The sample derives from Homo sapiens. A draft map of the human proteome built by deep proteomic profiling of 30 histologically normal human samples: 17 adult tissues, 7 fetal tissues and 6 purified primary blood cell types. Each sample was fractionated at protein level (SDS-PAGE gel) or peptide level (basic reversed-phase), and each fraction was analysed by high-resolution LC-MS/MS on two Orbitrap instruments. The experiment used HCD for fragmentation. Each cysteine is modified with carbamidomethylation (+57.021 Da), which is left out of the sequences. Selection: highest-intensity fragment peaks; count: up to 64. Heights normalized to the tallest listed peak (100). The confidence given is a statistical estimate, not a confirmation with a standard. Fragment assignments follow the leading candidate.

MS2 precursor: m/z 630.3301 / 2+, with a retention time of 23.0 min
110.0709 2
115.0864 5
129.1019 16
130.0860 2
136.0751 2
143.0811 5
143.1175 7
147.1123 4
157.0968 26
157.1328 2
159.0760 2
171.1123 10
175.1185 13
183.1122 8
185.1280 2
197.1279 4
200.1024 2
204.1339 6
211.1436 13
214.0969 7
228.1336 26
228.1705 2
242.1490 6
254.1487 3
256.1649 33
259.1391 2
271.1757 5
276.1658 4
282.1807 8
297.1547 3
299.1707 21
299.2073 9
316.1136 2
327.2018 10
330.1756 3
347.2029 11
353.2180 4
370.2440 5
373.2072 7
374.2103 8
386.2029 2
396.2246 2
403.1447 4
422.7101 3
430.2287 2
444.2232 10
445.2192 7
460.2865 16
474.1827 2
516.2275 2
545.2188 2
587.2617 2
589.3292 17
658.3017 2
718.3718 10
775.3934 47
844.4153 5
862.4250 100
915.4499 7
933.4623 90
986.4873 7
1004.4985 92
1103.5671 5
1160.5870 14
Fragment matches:
115.09,internal AA-CO
129.10,a2
143.08,internal AA
143.12,internal VA-CO
157.10,b2
157.13,internal IA-CO
159.08,internal AS
171.11,internal VA
175.12,y1
185.13,internal IA
228.13,internal GVA
228.17,a3
242.15,internal VAA
256.16,b3
259.14,y2-NH3
276.17,y2
299.17,internal GVAA
299.21,a4
316.11,internal GEE
327.20,b4
330.18,y3-NH3
347.20,y3
403.14,internal SGEE
422.71,y8-H2O 2+
460.29,y4
589.33,y5
718.37,y6
775.39,y7
844.42,y8-H2O
862.43,y8
915.45,y9-H2O
933.46,y9
986.49,y10-H2O
1004.50,y10
1103.57,y11
1160.59,y12
Hits:
1) VGVAASGEEIATR	secure
Elemental formula: C52H90N16O20
Mass error: -4.8 ppm
Matched intensity: 84%
Stretches of unproven order: none